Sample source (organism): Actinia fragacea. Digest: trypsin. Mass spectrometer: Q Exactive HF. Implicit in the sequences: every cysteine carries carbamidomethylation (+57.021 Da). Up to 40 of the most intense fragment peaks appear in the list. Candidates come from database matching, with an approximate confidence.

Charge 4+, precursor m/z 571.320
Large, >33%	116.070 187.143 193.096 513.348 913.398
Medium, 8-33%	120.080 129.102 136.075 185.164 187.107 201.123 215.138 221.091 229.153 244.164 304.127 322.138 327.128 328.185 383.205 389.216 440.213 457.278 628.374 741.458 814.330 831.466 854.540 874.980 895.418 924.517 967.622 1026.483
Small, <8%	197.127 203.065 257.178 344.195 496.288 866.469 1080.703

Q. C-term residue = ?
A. Lysine, written K.

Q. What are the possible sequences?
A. GYTIVSGGTDNHLILLDLRPK
Posterior probability: 0.99
Alternatives: none

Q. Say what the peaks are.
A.
244.164  y2
513.348  y4
257.178  y4++
628.374  y5
741.458  y6
854.540  y7
967.622  y8
1080.703  y9
831.466  y15++
874.980  y16++
924.517  y17++
221.091  b2
322.138  b3
129.102  y1-H2O
866.469  y16-NH3++
304.127  b3-H2O
193.096  a2
187.107  internal VS
187.143  internal TI-CO
197.127  internal TI-H2O
215.138  internal TI
136.075  Imm-Y

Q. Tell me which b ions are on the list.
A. b2 and b3.

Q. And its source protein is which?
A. Serine hydroxymethyltransferase (LOC116295461, A0A6P8HUZ8, Actinia tenebrosa), residues 359 to 379.